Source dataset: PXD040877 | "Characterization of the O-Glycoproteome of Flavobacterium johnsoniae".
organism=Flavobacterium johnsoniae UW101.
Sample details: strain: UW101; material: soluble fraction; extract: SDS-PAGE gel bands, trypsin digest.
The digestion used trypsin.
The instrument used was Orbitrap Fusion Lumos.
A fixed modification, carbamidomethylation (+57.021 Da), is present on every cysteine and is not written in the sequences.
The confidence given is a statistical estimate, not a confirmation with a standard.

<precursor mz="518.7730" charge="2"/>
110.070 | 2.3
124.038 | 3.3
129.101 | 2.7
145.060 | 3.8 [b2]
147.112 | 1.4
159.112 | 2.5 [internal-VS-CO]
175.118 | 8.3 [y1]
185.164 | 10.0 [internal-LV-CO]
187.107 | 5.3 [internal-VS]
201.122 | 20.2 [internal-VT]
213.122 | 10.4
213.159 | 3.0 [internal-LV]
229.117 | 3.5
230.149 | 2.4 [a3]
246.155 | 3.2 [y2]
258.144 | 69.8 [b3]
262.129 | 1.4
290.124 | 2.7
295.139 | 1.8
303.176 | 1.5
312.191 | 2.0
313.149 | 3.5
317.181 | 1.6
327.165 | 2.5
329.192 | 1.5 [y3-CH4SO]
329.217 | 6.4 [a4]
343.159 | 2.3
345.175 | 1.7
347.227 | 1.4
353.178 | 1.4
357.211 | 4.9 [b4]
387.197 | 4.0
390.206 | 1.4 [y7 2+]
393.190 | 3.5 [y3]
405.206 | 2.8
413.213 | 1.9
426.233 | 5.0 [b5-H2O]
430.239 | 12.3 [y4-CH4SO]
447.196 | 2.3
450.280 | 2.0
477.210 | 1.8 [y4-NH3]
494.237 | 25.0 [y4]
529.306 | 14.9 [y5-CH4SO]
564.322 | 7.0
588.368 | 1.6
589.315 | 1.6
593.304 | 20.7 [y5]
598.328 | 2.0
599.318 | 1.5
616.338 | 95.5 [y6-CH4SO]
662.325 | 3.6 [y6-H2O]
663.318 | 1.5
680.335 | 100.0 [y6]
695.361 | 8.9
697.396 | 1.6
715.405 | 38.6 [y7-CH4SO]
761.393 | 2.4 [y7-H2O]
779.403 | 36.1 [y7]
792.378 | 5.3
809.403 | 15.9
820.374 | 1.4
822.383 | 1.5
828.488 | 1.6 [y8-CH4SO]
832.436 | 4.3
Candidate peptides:
  SGLVSVTM(+15.99)AR: secure, 99%
Mods: oxidation on M8
Formula: C42H77N13O15S
Calculated mass: 1035.5383 Da
Precursor mass error: -6.6 ppm
Share of listed intensity explained: 81%
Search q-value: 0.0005
Source protein: Periplasmic chaperone PpiD (Fjoh_1415, A5FK18)
Protein positions: 555-564
Organism: Flavobacterium johnsoniae
Order not shown by the fragments: S1-G2